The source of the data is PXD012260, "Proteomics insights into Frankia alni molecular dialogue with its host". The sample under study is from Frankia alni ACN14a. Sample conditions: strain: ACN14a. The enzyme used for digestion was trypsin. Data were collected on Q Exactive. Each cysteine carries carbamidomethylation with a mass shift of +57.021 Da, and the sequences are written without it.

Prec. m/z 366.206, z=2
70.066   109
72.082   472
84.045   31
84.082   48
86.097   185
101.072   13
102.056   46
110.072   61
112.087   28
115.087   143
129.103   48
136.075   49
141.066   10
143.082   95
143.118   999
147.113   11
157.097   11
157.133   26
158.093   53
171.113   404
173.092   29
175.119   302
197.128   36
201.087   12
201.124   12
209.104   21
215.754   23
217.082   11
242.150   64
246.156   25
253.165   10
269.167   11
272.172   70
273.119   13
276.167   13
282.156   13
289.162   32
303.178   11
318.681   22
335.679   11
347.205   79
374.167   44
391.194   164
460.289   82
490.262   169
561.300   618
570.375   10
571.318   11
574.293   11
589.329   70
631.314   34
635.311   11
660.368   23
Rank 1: AVAVTDR - 99%
Mods: none
Calculated mass: 730.3974 Da
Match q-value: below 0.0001
Protein match: DNA-binding protein (FRAAL4850, Q0RG98)
Protein positions: 107-113
Species: Frankia alni
Neutral mass: 730.397 Da
Fragment matches: 72.082 [imm V]; 112.087 [imm R-NH3]; 143.118 [a2]; 158.093 [y1-NH3]; 171.113 [b2]; 175.119 [y1]; 201.124 [int. VT]; 217.082 [int. TD]; 242.150 [b3]; 273.119 [y2-NH3]; 374.167 [y3-NH3]; 391.194 [y3]; 490.262 [y4]; 561.300 [y5]; 660.368 [y6]